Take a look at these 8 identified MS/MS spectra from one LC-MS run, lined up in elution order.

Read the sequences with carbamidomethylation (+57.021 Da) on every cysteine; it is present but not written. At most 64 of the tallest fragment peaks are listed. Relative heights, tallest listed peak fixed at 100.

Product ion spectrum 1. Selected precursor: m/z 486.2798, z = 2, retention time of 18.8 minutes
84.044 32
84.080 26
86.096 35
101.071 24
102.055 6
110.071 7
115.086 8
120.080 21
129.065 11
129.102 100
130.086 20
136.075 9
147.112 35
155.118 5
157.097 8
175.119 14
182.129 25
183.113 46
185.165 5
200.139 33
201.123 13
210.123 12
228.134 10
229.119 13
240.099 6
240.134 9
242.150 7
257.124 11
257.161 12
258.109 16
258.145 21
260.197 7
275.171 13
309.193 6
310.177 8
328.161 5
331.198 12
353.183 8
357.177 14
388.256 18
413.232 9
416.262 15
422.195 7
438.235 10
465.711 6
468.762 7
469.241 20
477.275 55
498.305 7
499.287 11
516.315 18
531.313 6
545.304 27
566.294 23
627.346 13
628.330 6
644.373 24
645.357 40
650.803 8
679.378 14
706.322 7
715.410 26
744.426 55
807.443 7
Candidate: QVVEQLQK
How sure: almost certain
Alternative assignments: n/a
Interpreted peaks:
147.11: y1
275.17: y2
388.26: y3
516.32: y4
645.36: y5
744.43: y6
228.13: b2
129.10: y1-H2O
130.09: y1-NH3
257.16: y2-H2O
258.15: y2-NH3
498.31: y4-H2O
499.29: y4-NH3
627.35: y5-H2O
628.33: y5-NH3
210.12: b2-H2O
309.19: b3-H2O
310.18: b3-NH3
438.24: b4-H2O
566.29: b5-H2O
679.38: b6-H2O
807.44: b7-H2O
101.07: a1
200.14: a2
477.28: prec-H2O++
201.12: internal-VE-CO
229.12: internal-VE
240.10: internal-EQ-H2O
242.15: internal-QL
258.11: internal-EQ
357.18: internal-VEQ
84.04: E-H2O immonium
84.08: K-NH3 immonium
86.10: L/I immonium
102.06: E immonium

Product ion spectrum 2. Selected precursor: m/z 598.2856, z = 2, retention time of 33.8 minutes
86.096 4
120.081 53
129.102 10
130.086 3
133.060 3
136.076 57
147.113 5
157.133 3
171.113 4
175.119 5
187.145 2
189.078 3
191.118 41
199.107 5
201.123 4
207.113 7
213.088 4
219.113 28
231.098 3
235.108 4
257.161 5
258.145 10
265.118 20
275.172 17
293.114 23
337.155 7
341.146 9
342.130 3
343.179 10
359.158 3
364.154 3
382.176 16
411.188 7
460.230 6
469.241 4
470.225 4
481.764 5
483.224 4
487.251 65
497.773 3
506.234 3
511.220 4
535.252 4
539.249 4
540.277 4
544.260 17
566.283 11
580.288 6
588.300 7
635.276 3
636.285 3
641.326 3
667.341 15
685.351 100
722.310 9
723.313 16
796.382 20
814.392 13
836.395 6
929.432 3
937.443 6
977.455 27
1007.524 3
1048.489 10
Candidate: FAYEPTPDQK
How sure: almost certain
Alternative assignments: n/a
Interpreted peaks:
147.11: y1
275.17: y2
487.25: y4
588.30: y5
685.35: y6
343.18: y6++
814.39: y7
977.46: y8
1048.49: y9
219.11: b2
382.18: b3
511.22: b4
129.10: y1-H2O
130.09: y1-NH3
257.16: y2-H2O
258.15: y2-NH3
469.24: y4-H2O
470.23: y4-NH3
667.34: y6-H2O
796.38: y7-H2O
191.12: a2
483.22: a4
171.11: internal-PT-CO
199.11: internal-PT
207.11: internal-AY-CO
213.09: internal-PD
235.11: internal-AY
265.12: internal-YE-CO
293.11: internal-YE
341.15: internal-PDQ
411.19: internal-PTPD
539.25: internal-PTPDQ
120.08: F immonium
136.08: Y immonium

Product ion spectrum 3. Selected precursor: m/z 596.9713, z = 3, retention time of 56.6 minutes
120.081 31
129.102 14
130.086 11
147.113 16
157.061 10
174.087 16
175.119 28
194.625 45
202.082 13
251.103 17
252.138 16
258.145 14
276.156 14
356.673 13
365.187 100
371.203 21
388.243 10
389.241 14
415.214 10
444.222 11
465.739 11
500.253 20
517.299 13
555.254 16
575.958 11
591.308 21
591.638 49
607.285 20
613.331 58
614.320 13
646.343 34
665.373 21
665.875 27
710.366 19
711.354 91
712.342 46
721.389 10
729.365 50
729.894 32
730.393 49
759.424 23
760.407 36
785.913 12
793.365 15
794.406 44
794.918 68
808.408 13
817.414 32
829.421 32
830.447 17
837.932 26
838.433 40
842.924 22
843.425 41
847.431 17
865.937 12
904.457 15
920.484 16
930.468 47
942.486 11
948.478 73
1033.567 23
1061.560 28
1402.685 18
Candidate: NSEELRETAIEQLEK
How sure: almost certain
Alternative assignments: n/a
Interpreted peaks:
147.11: y1
276.16: y2
389.24: y3
517.30: y4
646.34: y5
759.42: y6
665.37: y11++
729.89: y12++
837.93: y14++
202.08: b2
129.10: y1-H2O
130.09: y1-NH3
258.15: y2-H2O
829.42: y14-NH3++
174.09: a2
665.88: y11++ isotope
730.39: y12++ isotope
838.43: y14++ isotope
Likely interfering peptide: RVDELFSTIPEDGRR (3+, m/z 597.31): y1 175.12, b3 371.20, y3 388.24, b5 613.33, y6 729.37, b7 847.43, b8 948.48, b9 1061.56, b12 1402.69

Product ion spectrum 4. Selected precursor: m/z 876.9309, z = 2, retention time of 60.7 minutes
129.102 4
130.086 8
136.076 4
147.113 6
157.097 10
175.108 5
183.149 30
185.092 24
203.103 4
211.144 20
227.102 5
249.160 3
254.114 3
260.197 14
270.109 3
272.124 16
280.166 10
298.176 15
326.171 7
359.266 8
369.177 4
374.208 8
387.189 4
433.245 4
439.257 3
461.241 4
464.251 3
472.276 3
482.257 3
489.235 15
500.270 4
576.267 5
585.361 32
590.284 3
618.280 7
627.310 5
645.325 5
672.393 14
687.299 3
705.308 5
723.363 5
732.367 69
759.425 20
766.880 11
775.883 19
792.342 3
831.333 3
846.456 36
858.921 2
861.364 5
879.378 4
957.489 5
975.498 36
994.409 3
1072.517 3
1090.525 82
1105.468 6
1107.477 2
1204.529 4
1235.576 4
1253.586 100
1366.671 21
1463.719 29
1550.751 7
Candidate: TTSPLYDESSSPEVLK
How sure: almost certain
Alternative assignments: n/a
Interpreted peaks:
147.11: y1
260.20: y2
359.27: y3
585.36: y5
672.39: y6
759.43: y7
846.46: y8
975.50: y9
1090.53: y10
1253.59: y11
1366.67: y12
1463.72: y13
732.37: y13++
1550.75: y14
775.88: y14++
203.10: b2
387.19: b4
500.27: b5
129.10: y1-H2O
130.09: y1-NH3
957.49: y9-H2O
1072.52: y10-H2O
1235.58: y11-H2O
723.36: y13-H2O++
766.88: y14-H2O++
185.09: b2-H2O
272.12: b3-H2O
369.18: b4-H2O
482.26: b5-H2O
645.33: b6-H2O
175.11: a2
472.28: a5
183.15: internal-PL-CO
211.14: internal-PL
227.10: internal-PE
280.17: internal-SPL-H2O
298.18: internal-SPL
326.17: internal-PEV
374.21: internal-PLY
439.26: internal-PEVL
461.24: internal-SPLY
489.24: internal-PLYD
618.28: internal-PLYDE
705.31: internal-PLYDES
136.08: Y immonium

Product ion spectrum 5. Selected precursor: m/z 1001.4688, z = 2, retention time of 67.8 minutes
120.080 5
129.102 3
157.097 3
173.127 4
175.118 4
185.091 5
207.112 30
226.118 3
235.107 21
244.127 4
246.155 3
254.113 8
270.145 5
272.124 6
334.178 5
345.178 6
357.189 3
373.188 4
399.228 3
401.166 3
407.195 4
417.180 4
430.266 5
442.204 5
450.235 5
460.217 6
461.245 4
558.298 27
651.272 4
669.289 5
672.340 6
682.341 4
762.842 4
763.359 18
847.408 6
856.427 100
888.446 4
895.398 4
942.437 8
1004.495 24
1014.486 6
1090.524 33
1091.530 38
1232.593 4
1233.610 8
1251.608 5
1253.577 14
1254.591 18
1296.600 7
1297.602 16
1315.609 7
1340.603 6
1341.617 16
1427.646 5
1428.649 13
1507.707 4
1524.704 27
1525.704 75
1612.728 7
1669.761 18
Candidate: SFVGSPSSYSFPSNPSQAR
How sure: almost certain
Alternative assignments: n/a
Interpreted peaks:
175.12: y1
246.16: y2
461.25: y4
558.30: y5
672.34: y6
856.43: y8
1090.52: y10
1253.58: y11
1427.65: y13
1524.70: y14
235.11: b2
334.18: b3
357.19: y3-NH3
373.19: b4-H2O
460.22: b5-H2O
207.11: a2
129.10: internal-VG-CO
157.10: internal-VG
185.09: internal-SP
226.12: internal-VGS-H2O
244.13: internal-VGS
254.11: internal-SPS-H2O
272.12: internal-SPS
669.29: internal-PSSYSF
120.08: F immonium
1091.53: y10 isotope
1254.59: y11 isotope

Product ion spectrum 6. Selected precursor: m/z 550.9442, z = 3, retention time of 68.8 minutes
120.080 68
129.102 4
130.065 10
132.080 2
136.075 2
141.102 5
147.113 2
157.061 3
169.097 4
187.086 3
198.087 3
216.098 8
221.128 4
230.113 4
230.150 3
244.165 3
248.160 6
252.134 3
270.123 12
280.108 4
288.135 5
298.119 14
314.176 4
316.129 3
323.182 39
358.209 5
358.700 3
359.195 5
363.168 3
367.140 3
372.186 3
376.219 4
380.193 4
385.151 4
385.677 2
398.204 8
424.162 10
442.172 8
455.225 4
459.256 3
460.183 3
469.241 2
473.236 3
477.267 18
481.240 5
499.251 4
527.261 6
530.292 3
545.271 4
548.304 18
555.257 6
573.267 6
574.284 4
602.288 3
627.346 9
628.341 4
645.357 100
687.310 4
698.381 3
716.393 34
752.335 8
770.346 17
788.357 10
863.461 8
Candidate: EWSGINTFAPATQTK
How sure: almost certain
Alternative assignments: n/a
Interpreted peaks:
147.11: y1
248.16: y2
376.22: y3
477.27: y4
548.30: y5
645.36: y6
323.18: y6++
716.39: y7
358.70: y7++
863.46: y8
316.13: b2
460.18: b4
573.27: b5
687.31: b6
788.36: b7
129.10: y1-H2O
230.15: y2-H2O
358.21: y3-H2O
359.20: y3-NH3
459.26: y4-H2O
530.29: y5-H2O
627.35: y6-H2O
314.18: y6-H2O++
698.38: y7-H2O
298.12: b2-H2O
385.15: b3-H2O
442.17: b4-H2O
555.26: b5-H2O
770.35: b7-H2O
288.14: a2
545.27: prec-NH3+++
141.10: internal-AP-CO
169.10: internal-AP
198.09: internal-NT-H2O
216.10: internal-NT
230.11: internal-TQ
363.17: internal-NTF
372.19: internal-SGIN
398.20: internal-PATQ
499.25: internal-PATQT
120.08: F immonium

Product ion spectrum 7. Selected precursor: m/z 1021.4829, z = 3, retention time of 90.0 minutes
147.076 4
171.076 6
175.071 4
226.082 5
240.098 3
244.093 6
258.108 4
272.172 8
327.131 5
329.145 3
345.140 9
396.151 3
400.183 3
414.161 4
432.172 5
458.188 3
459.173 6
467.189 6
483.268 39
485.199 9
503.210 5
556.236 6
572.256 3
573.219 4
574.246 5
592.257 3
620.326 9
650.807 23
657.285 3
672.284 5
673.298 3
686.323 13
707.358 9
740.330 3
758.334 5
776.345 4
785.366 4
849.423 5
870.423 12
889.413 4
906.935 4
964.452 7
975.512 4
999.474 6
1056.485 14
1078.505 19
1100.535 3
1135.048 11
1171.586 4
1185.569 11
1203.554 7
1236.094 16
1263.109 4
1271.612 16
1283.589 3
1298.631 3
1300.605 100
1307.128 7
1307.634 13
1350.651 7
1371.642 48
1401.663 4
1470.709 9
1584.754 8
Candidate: SSSTSAATTLLDDDLNVAPFGEYSHPNPR
How sure: almost certain
Alternative assignments: n/a
Interpreted peaks:
272.17: y2
483.27: y4
620.33: y5
707.36: y6
870.42: y7
1056.49: y9
1203.55: y10
1300.61: y11
650.81: y11++
1371.64: y12
686.32: y12++
1470.71: y13
1584.75: y14
849.42: y15++
906.94: y16++
964.45: y17++
1078.51: y19++
1135.05: y20++
1185.57: y21++
1236.09: y22++
1271.61: y23++
1307.13: y24++
1350.65: y25++
175.07: b2
592.26: b7
1283.59: y11-NH3
1263.11: y23-NH3++
244.09: b3-H2O
345.14: b4-H2O
432.17: b5-H2O
503.21: b6-H2O
574.25: b7-H2O
776.35: b9-H2O
147.08: a2
458.19: internal-DDLN
459.17: internal-LDDD
1307.63: y24++ isotope

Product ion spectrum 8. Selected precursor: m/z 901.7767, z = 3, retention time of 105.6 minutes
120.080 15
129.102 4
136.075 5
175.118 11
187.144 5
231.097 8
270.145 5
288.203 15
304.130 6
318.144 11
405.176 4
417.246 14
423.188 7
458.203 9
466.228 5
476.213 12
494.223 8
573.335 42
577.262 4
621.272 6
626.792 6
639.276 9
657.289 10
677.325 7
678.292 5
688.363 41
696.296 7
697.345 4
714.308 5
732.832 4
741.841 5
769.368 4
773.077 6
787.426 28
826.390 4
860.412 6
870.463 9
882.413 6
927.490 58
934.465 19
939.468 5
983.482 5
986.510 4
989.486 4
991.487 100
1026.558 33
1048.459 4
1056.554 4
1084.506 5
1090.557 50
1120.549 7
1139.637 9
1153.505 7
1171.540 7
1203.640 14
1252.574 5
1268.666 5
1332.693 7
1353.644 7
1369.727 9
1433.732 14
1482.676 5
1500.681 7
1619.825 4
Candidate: TSFSAYGPATTSVTEIVGM(ox)VDGVEIR
How sure: almost certain
Alternative assignments: n/a
Interpreted peaks:
175.12: y1
288.20: y2
417.25: y3
573.34: y5
688.36: y6
787.43: y7
934.47: y8
991.49: y9
1090.56: y10
1203.64: y11
1332.69: y12
1433.73: y13
1619.83: y15
423.19: b4
494.22: b5
657.29: b6
714.31: b7
1084.51: b11
1500.68: b15
870.46: y8-CH4SO
927.49: y9-CH4SO
1026.56: y10-CH4SO
1139.64: y11-CH4SO
1369.73: y13-CH4SO
986.51: y19-H2O++
318.14: b3-H2O
405.18: b4-H2O
476.21: b5-H2O
639.28: b6-H2O
696.30: b7-H2O
1153.51: b12-H2O
1252.57: b13-H2O
1353.64: b14-H2O
1482.68: b15-H2O
466.23: a5
231.10: internal-TE
270.15: internal-PAT
304.13: internal-VGM(ox)
120.08: F immonium
136.08: Y immonium

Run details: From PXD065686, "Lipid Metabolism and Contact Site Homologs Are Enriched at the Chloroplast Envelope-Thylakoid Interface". The sample derives from Lathyrus oleraceus. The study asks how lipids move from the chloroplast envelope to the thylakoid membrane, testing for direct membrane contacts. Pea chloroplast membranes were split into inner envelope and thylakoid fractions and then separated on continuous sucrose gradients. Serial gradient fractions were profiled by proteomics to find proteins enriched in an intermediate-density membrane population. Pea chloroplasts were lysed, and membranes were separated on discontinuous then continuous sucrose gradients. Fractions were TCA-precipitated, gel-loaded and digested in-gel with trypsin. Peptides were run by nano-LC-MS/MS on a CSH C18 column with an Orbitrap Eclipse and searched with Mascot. The sample: material: chloroplast membrane fraction; extract: sucrose gradient membrane fraction, in-gel tryptic digest. Protease for the digest: trypsin. The mass spectrometer used for acquisition was Orbitrap Eclipse.